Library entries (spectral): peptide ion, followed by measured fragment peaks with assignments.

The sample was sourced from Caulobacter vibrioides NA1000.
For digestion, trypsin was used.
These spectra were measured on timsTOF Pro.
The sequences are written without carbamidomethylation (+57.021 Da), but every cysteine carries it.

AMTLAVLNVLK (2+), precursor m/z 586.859
213.158: 4 (internal VL),
286.120: 4 (b3-H2O),
286.173: 21 (internal TLA),
287.125: 6,
304.132: 10 (b3),
309.794: 4,
327.198: 5,
328.164: 5,
345.195: 9,
347.172: 8,
350.852: 5,
356.166: 4,
356.190: 5,
359.269: 4 (y3),
371.210: 4,
373.199: 4,
374.785: 5,
382.173: 7,
385.239: 7,
389.221: 9 (a4),
398.228: 4,
398.278: 6,
399.201: 5 (b4-H2O),
406.776: 7,
411.260: 4,
412.290: 8,
417.211: 10 (b4),
426.262: 11,
430.250: 8,
434.742: 6,
448.820: 8,
460.700: 4,
461.703: 6,
464.688: 8,
473.300: 5 (y4),
477.318: 5,
487.686: 5,
488.246: 4 (b5),
497.308: 13,
499.270: 5,
505.684: 5,
505.734: 4,
510.692: 4,
511.326: 4,
526.326: 6,
528.716: 5,
539.350: 4,
542.329: 6 (y10-H2O++),
545.697: 4,
567.351: 4,
684.351: 5,
685.460: 37 (y6),
694.408: 7,
712.442: 4,
756.498: 100 (y7),
778.461: 4,
796.422: 5,
869.580: 44 (y8),
870.560: 8,
870.620: 4,
870.644: 5,
913.519: 5 (b9),
970.628: 43 (y9),
972.510: 5
Posterior probability: 99%

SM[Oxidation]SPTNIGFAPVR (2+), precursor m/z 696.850
235.074: 4 (b2),
258.106: 10 (b3-CH4SO),
313.150: 4 (internal PTN),
322.099: 6,
354.214: 6 (y3-NH3),
371.237: 30 (y3),
426.230: 6 (internal PTNI),
442.275: 31 (y4),
443.122: 3,
484.671: 4,
502.655: 4,
518.204: 5,
528.291: 3,
572.190: 4,
579.814: 29 (y11++),
580.307: 5,
581.192: 4,
581.221: 4,
589.339: 14 (y5),
599.209: 8,
601.216: 4,
617.216: 5 (b6-NH3),
631.285: 4,
646.365: 100 (y6),
653.336: 6 (y12++),
654.342: 6,
664.849: 6 (prec-CH4SO++),
664.873: 4,
665.357: 14,
682.325: 7,
683.331: 7 (b7-CH4SO),
683.345: 4,
688.312: 6,
688.344: 17,
689.285: 3,
711.388: 4,
719.335: 6 (a7),
729.314: 13 (b7-H2O),
747.332: 20 (b7),
749.332: 5,
759.445: 7,
759.454: 22 (y7),
787.316: 5,
788.412: 5,
873.491: 5 (y8),
874.497: 6 (y8 isotope),
952.416: 4,
957.516: 4 (y9-NH3),
974.543: 11 (y9),
1032.480: 7,
1053.586: 4 (y10-H2O),
1071.590: 75 (y10),
1122.590: 9,
1134.452: 8,
1140.614: 41 (y11-H2O),
1144.587: 5,
1145.506: 9,
1158.620: 16 (y11),
1159.630: 37,
1287.642: 7 (y12-H2O),
1331.600: 5,
1374.678: 22,
1392.686: 46 (prec),
1394.719: 12
Posterior probability: 99%

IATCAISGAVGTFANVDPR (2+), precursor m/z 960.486
272.176: 9 (y2),
298.218: 7,
333.122: 3 (internal ATC),
398.237: 3,
404.165: 7,
415.151: 4,
418.209: 3 (a4),
442.263: 3,
442.303: 3,
446.208: 4 (b4),
447.202: 5,
488.215: 4,
494.297: 4,
517.243: 12 (b5),
539.316: 4,
543.236: 4,
548.264: 4,
557.195: 4,
559.271: 5,
586.263: 6,
600.315: 10 (y5),
603.340: 4,
618.274: 5,
630.331: 16 (b6),
630.349: 4,
631.317: 6,
671.338: 9 (y6),
689.373: 4,
694.533: 5,
699.320: 4,
702.405: 3,
732.330: 4,
734.336: 3,
762.375: 3,
774.380: 4 (b8),
809.889: 5,
815.392: 4,
816.912: 4,
817.894: 5 (y16++),
819.403: 6,
819.430: 3,
839.423: 3,
844.418: 21,
856.947: 5,
861.449: 4,
870.368: 8,
902.439: 4 (y8-NH3),
926.477: 5 (b10-H2O),
944.490: 13 (b10),
947.508: 4,
976.489: 18 (y9),
976.564: 4,
1075.554: 13 (y10),
1076.555: 13 (y10 isotope),
1076.574: 5,
1114.435: 4,
1148.583: 5,
1186.576: 3 (y12-NH3),
1249.601: 5,
1273.629: 5 (y13-NH3),
1290.644: 27 (y13),
1406.744: 4,
1901.944: 29,
1919.974: 100 (prec)
Posterior probability: 99%